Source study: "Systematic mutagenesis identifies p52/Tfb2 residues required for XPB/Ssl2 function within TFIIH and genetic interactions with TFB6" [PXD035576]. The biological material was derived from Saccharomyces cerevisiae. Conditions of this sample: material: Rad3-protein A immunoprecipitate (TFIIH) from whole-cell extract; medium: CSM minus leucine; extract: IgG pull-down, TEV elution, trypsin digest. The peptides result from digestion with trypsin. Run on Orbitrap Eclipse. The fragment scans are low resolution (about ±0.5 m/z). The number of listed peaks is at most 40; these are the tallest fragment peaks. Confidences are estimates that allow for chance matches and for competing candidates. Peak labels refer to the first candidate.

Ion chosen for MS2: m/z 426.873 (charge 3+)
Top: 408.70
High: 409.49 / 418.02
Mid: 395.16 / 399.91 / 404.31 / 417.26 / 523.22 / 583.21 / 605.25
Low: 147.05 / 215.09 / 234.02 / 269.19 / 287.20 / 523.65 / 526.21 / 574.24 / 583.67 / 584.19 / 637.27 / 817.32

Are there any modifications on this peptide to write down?
No reportable modification.

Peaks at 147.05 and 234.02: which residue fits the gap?
It works out to 86.97, which fits serine (S) (residue mass 87.03).

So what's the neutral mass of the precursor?
By the relation M = (m/z − 1.00728) × 3, M is 1277.597 Da.

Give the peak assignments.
{"y1 +K": 147.05, "y2 +S": 234.02, "y7^2": 404.31, "y10^2 +DKD": 583.21, "b7": 817.32, "b7^2": 408.70, "b9^2 +LD": 523.22, "y7-H2O^2": 395.16}

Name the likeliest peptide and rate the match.
IDKDSEELDSK
Assignment confidence: near certain, 99%

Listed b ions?
b7 and b9.

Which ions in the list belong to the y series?
y1, y2, y7 and y10.

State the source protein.
Mediator of RNA polymerase II transcription subunit 4 (MED4, Q12343), residues 100 to 110.